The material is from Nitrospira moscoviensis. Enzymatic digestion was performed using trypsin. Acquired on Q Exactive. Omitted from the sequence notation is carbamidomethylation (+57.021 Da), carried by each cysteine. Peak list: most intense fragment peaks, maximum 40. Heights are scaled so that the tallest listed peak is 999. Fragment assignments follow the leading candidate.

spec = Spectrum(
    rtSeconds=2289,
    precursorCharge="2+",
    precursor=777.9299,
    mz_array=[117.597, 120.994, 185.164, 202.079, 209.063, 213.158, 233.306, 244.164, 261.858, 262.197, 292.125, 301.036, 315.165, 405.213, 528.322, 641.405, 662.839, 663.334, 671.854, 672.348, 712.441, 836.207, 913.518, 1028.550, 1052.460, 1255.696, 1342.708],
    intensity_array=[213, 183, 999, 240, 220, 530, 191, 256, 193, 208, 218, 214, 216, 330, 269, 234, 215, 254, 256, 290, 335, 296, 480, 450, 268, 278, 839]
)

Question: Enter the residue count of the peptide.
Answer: 15 amino acid residues.

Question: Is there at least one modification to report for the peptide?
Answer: No, nothing to report.

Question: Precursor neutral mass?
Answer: With 1.00728 as the proton mass, (m/z − 1.00728) × 2 = 1553.845 Da.

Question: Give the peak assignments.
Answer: y2 +PK (244.164), y4 +QR (528.322), y5 +L (641.405), y6 +A (712.441), y8 +SN (913.518), y9 +D (1028.550), y13 (1342.708), y13++ (671.854), b2 +VL (213.158), y13-NH3++ (663.334), a2 (185.164), int(SN) (202.079), int(LSGG) (315.165)

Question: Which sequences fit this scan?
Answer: VLSGGLDSNALQRPK
Confidence: 99%
Alternatives: nothing close

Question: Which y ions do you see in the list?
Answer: y2, y4, y5, y6, y8, y9 and y13.

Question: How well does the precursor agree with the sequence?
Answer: -4.7 ppm, based on a calculated m/z of 777.9336.

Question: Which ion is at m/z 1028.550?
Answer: m/z 1028.550 is labelled y9, which refers to the last 9 residues (DSNALQRPK), charge 1+.

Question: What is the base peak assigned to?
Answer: The peak at m/z 185.164 is the ion a2, which here means the first 2 residues (VL), charge 1+, minus CO.